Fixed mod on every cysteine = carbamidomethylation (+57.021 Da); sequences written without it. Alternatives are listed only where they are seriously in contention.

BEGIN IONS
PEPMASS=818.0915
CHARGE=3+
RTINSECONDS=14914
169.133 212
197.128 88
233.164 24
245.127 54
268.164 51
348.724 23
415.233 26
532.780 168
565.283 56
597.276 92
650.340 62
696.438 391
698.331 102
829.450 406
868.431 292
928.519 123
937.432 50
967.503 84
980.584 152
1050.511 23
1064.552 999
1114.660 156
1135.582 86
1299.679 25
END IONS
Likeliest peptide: LFDETLSMPVALAPVGLTGMYAR
Confidence: very likely
Modified residues: none
Elemental formula: C111H178N26O32S2
Calculated mass: 2451.2542 Da
Matched intensity: 61%
Cleavages seen: 7 of 22
From protein: L-lactate dehydrogenase (lldD, Q88DT3)
Location: 64-86
Observed mass: 2451.253 Da
Order taken from the database: L1-M8, P9-L12, G16-L17, G19-R23
Interpreted peaks: y10 = 1064.552 | y8 = 868.431 | int PV-CO = 169.133 | y10++ = 532.780 | y6 = 698.331 | y5 = 597.276 | int PV = 197.128 | y11 = 1135.582 | y9 = 967.503 | int PVA = 268.164 | b8 = 937.432 | b12-H2O = 1299.679 | a2 = 233.164

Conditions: The specimen is from Pseudomonas putida KT2440. Proteolysis was carried out with trypsin. Data acquired on LTQ Orbitrap XL.